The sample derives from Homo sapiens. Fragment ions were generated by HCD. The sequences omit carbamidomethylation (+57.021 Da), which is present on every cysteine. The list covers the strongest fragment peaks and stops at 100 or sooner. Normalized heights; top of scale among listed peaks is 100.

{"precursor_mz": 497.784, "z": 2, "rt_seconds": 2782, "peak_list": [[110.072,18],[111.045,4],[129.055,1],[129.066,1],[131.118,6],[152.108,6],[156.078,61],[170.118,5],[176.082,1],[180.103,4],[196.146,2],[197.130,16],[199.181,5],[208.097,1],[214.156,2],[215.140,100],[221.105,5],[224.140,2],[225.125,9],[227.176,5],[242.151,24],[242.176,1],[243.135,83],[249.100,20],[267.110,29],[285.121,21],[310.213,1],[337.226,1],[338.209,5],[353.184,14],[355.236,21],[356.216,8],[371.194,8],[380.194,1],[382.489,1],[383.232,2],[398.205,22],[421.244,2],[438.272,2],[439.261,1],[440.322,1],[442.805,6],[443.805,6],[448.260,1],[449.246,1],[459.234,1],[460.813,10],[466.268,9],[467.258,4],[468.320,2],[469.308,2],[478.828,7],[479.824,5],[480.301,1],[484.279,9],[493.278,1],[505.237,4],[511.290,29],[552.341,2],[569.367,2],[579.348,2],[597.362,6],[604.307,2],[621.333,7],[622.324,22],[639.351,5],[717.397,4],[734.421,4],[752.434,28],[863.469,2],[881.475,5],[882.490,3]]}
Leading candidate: LELQLLEH
Certainty: 99%
Mods: none
Molecular formula: C45H75N11O14
Theoretical neutral mass: 993.5495 Da
Share of listed intensity explained: 79%
Backbone bonds with an ion: 7 of 7
Protein match: Angiopoietin-2 (ANGPT2, O15123)
Residues: 156-163
Species: Homo sapiens
Measured neutral mass: 993.553 Da
Stretches of unproven order: none
Assigned peaks:
m/z 110.072: imm. H
m/z 156.078: y1
m/z 199.181: LL-CO internal
m/z 214.156: LQ-CO internal
m/z 215.140: a2
m/z 225.125: b2-H2O
m/z 227.176: LL internal
m/z 242.151: LQ internal
m/z 243.135: b2
m/z 267.110: y2-H2O
m/z 285.121: y2
m/z 338.209: b3-H2O
m/z 353.184: ELQ-H2O internal
m/z 355.236: LQL internal
m/z 356.216: b3
m/z 371.194: ELQ internal
m/z 380.194: y3-H2O
m/z 398.205: y3
m/z 466.268: b4-H2O
m/z 468.320: LQLL internal
m/z 484.279: b4
m/z 493.278: y4-H2O
m/z 511.290: y4
m/z 569.367: a5
m/z 579.348: b5-H2O
m/z 597.362: b5
m/z 621.333: y5-H2O
m/z 622.324: y5-NH3
m/z 639.351: y5
m/z 734.421: y6-H2O
m/z 752.434: y6
m/z 863.469: y7-H2O
m/z 881.475: y7